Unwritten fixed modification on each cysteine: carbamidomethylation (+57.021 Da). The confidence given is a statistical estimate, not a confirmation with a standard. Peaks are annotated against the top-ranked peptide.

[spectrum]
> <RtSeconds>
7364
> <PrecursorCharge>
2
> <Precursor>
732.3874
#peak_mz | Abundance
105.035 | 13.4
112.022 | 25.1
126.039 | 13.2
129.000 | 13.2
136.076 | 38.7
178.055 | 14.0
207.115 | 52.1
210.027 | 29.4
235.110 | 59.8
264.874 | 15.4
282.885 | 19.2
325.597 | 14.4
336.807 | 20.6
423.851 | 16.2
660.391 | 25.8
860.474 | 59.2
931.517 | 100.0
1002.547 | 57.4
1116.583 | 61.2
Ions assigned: 660.391 y5, 860.474 y7, 931.517 y8, 1002.547 y9, 1116.583 y10, 235.110 b2, 207.115 a2, 136.076 immonium Y
Match: YALNAAEAQMILR (almost certain)
Calculated monoisotopic mass: 1462.7602 Da | Matched intensity: 70% | Cleavages seen: 6 of 12 | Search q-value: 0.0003 | Protein's organism: Trypanosoma cruzi

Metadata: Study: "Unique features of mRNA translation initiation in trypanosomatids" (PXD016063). Organisms in this study: Leishmania tarentolae and Trypanosoma cruzi strain CL Brener. The study determines the cryo-EM structure of the 43S pre-initiation complex from Trypanosoma cruzi and compares features with mammals. Mass spectrometry identified the protein composition of purified initiation complexes, including a kinetoplastid-specific DDX60-like helicase. The peptides come from proteins digested with trypsin. Acquisition was done on Q Exactive.